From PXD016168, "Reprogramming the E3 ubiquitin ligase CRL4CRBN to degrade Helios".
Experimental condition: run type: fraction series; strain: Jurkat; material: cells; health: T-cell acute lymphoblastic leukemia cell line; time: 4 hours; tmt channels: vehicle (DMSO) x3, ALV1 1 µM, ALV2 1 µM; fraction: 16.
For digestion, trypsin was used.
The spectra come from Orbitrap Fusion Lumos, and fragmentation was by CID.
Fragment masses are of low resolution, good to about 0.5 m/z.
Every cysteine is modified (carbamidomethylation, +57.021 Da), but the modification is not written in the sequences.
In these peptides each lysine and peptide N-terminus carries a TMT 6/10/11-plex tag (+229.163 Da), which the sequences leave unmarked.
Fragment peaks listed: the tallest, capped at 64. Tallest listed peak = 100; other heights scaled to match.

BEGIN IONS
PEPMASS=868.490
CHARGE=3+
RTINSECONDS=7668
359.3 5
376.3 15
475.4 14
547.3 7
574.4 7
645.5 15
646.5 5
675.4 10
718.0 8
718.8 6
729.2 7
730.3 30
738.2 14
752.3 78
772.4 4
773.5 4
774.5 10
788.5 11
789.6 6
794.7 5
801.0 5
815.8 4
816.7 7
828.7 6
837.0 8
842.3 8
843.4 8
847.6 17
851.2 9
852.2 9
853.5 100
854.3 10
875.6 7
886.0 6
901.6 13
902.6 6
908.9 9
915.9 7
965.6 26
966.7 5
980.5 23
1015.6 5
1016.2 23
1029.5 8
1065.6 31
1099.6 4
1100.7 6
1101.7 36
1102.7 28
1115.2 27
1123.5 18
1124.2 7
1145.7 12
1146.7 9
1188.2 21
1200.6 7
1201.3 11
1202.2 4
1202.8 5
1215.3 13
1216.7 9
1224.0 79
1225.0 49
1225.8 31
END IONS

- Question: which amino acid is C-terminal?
  K, that is, lysine.

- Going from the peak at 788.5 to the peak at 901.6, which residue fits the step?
  That is a gap of 113.1, so it matches leucine or isoleucine (L/I) (residue mass 113.1).

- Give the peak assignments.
  752.3 b9++, 1101.7 y8+, 730.3 y9++ or y15+++, 1102.7 y8+ isotope, 980.5 b13++, 1123.5 y16++, 645.5 y4+, 376.3 y1+, 475.4 y2+, 901.6 b6+, 1145.7 b8+, 788.5 b5+, 675.4 b4+, 774.5 y5+, 908.9 y12++, 1146.7 b8+ isotope, 1029.5 y14++, 574.4 y3+, 547.3 b3+, 875.6 y6+, 789.6 b5+ isotope, 902.6 b6+ isotope, 646.5 y4+ isotope, 1015.6 b14++, 794.7 y10++

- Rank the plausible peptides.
  EGMQLIS(fo)EKPETEAVVK
Match probability: 90%

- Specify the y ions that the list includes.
  y1, y2, y3, y4, y5, y6, y8, y10, y12, y14 and y16.

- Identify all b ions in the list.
  b3, b4, b5, b6, b8, b9, b13 and b14.